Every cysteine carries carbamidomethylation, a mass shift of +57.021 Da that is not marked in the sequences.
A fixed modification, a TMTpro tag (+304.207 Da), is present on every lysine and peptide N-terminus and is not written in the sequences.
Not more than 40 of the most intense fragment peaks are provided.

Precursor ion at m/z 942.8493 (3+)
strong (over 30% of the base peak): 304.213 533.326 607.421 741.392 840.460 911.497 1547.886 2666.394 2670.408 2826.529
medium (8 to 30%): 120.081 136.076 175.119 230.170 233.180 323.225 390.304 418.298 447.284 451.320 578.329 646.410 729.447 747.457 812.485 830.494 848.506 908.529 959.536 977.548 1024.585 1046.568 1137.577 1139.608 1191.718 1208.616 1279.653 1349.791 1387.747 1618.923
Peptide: LDLTTECAAPTGTGLIWDKR
Conf.: almost certain, 99%
Lower-ranked matches: none close
Calculated monoisotopic mass: 2825.5243 Da
Error: +0.6 ppm
Intensity explained: 63%
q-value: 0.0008
Source protein: Protein deacetylase HDAC6 (HDAC6, A0A9F2MWQ9)
Precursor neutral mass: 2825.526 Da
Fragment assignments: 2826.529 (parent) | 1547.886 (y11) | 304.213 (y2(2+)) | 607.421 (y2) | 533.326 (b2) | 418.298 (b1) | 1279.653 (b9) | 747.457 (b4) | 1618.923 (y12) | 977.548 (b6) | 830.494 (b5-H2O) | 646.410 (b3) | 1208.616 (b8) | 959.536 (b6-H2O) | 908.529 (y4) | 175.119 (y1) | 848.506 (b5) | 1349.791 (y9) | 1137.577 (b7) | 1191.718 (y7) | 390.304 (a1) | 729.447 (b4-H2O)

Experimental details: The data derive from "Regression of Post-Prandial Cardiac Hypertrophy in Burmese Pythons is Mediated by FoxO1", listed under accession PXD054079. This one is from Python bivittatus. Experimental condition: material: heart ventricle tissue; mixed: pooled feeding timepoints (TMT multiplex). The proteins had been digested by trypsin. Spectrometer: Q Exactive HF-X. Fragments with a clear isotope pattern were recalculated as singly charged ions.